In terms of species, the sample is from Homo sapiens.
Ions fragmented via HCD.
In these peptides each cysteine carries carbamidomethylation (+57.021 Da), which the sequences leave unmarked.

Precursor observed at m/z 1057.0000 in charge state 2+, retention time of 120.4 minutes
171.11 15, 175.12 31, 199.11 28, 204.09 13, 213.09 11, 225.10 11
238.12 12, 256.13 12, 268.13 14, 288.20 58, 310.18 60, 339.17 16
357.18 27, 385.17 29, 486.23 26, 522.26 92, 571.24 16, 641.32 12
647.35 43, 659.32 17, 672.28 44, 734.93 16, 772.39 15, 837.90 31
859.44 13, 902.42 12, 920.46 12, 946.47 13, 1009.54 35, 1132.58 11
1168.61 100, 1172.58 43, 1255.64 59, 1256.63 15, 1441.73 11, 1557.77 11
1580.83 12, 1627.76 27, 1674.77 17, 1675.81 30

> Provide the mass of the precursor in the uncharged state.
By the relation M = (m/z − 1.00728) × 2, M is 2111.985 Da.

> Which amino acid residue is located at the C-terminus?
Lysine, symbol K.

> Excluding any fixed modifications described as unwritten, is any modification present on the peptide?
No, nothing to report.

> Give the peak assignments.
ion	m/z
y2	310.18
y4	522.26
y5	659.32
y6	772.39
y10	1168.61
y11	1255.64
y12	1441.73
y14	1627.76
b2	199.11
b4	357.18
b5	486.23
b7	672.28
b17^2	902.42
y5-H2O	641.32
b3-H2O	268.13
b4-H2O	339.17
a2	171.11
int PD	213.09
int PSA-H2O	238.12
int PSA	256.13
int PSAE	385.17
int PSAEAD	571.24
int PGLELH	647.35

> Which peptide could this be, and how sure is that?
#1 TPSAEADWSPGLELHPDYK (confidence 99%)